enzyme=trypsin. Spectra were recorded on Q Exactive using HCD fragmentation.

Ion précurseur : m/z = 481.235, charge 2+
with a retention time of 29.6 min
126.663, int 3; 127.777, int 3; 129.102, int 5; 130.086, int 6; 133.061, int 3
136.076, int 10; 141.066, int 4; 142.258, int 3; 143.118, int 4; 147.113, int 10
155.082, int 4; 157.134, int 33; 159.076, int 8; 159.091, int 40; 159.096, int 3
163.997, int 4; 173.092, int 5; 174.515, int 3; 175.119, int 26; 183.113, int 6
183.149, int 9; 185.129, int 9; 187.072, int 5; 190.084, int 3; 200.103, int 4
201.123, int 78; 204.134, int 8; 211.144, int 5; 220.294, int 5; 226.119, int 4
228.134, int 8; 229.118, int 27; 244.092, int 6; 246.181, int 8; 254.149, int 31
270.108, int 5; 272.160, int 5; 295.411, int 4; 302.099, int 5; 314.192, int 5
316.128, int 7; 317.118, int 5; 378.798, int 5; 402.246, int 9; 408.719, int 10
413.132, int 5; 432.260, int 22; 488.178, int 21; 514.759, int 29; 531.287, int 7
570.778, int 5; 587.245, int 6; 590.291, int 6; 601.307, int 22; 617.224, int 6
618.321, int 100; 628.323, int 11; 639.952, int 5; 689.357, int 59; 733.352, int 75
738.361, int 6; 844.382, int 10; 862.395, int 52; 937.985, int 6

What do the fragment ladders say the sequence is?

The precursor has m/z 481.235 and charge 2+, which gives a neutral mass of 960.455 Da.

y series, read from the C-terminus, beginning at water plus a proton (19.018):
y1 147.113: +128.095 = K
y2 246.181: +99.068 = V
y3 432.260: +186.079 = W
y? 618.321: +186.061 = possibly W, or A + D, or E + G
y? 733.352: +115.031 = D
y? 862.395: +129.043 = E
Delta (MH+ - last y): 99.07 = V

These singly charged ions give only part of the sequence: VED{186.061}WVK.

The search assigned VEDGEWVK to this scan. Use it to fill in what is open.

186.061 Da is GE, whose residues add up to 186.064.
Peptide mass: 960.455 Da (calculated).

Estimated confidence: 0.99
Matched peaks: [(129.10, "y1-18"), (130.09, "y1-17"), (147.11, "y1"), (159.08, "internal GE-28"), (159.09, "immonium W"), (187.07, "internal GE"), (201.12, "a2"), (229.12, "b2"), (246.18, "y2"), (302.10, "internal EDG"), (316.13, "internal EW"), (432.26, "y3"), (488.18, "internal DGEW"), (618.32, "y5"), (733.35, "y6"), (844.38, "y7-18"), (862.40, "y7")]